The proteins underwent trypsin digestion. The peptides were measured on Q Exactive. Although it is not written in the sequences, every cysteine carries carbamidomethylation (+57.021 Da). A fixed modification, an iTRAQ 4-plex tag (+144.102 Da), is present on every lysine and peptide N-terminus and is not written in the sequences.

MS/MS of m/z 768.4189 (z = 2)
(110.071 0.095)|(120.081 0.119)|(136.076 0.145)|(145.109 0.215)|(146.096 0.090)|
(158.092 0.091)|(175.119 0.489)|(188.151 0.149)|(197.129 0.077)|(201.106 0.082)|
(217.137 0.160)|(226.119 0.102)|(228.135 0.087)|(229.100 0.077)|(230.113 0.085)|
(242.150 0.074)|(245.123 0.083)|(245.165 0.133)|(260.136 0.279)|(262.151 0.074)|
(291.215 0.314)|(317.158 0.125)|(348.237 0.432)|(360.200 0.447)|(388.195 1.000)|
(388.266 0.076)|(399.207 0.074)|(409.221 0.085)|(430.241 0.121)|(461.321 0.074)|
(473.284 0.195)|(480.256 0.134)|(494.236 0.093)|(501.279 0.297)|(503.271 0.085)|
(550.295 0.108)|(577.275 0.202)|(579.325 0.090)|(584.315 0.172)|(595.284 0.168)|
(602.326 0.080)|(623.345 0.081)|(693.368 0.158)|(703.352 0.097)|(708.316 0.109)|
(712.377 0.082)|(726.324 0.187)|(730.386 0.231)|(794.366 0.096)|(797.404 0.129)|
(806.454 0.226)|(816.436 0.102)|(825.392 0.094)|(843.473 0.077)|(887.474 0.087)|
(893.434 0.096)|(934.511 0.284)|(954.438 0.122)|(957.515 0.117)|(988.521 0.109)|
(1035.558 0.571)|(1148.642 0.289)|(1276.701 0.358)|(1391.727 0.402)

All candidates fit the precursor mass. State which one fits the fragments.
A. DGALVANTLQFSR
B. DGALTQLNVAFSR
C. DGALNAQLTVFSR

B fits best. b and y ions with a match: 10 for A, 19 for B and 10 for C.

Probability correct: 0.99
Marked peaks:
m/z 120.081: immonium F
m/z 145.109: whole tag
m/z 158.092: y1-NH3
m/z 175.119: y1
m/z 228.135: int(LN)
m/z 230.113: int(TQ)
m/z 242.150: int(QL)
m/z 245.123: y2-NH3
m/z 260.136: b1
m/z 262.151: y2
m/z 317.158: b2
m/z 360.200: a3
m/z 388.195: b3
m/z 409.221: y3
m/z 473.284: a4
m/z 480.256: y4
m/z 501.279: b4
m/z 579.325: y5
m/z 584.315: b5-H2O
m/z 602.326: b5
m/z 693.368: y6
m/z 712.377: b6-H2O
m/z 730.386: b6
m/z 806.454: y7
m/z 843.473: b7
m/z 934.511: y8
m/z 957.515: b8
m/z 1035.558: y9
m/z 1148.642: y10
m/z 1276.701: y12